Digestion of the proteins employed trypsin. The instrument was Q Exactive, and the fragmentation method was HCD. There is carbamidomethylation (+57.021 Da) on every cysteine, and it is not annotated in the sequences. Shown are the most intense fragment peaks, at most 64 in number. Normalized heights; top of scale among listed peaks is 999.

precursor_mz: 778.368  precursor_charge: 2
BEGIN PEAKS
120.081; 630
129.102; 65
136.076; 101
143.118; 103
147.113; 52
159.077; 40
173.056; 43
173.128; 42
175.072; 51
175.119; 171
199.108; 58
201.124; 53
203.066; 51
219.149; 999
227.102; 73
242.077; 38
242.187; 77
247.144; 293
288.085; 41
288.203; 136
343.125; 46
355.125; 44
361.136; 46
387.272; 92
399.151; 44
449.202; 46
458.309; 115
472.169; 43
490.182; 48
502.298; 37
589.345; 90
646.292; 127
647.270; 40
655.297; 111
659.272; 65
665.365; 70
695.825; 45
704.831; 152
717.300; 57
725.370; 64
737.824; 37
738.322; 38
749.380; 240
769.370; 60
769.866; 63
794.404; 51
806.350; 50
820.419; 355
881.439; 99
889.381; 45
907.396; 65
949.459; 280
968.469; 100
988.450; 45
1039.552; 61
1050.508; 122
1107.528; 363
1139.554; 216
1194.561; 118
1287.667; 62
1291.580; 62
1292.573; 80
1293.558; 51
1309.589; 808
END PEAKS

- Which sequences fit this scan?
  FVN[Deamidated]SGTEACMAVLR (confidence 0.99)

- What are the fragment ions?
  a2 at 219.149, y12 at 1309.589, imm F at 120.081, y10 at 1107.528, y7 at 820.419, b2 at 247.144, y8 at 949.459, y6 at 749.380, y1 at 175.119, y13++ at 704.831, y2 at 288.203, y12-H2O++ at 646.292, y9 at 1050.508, y11 at 1194.561, y4 at 458.309, y12++ at 655.297, y3 at 387.272, y5 at 589.345, y12-H2O M+1 at 1292.573, y12-H2O at 1291.580, internal N[Deamidated]S-CO at 175.072, internal N[Deamidated]S at 203.066, b4 at 449.202, internal N[Deamidated]SGT at 361.136, y13-H2O++ at 695.825, internal GT at 159.077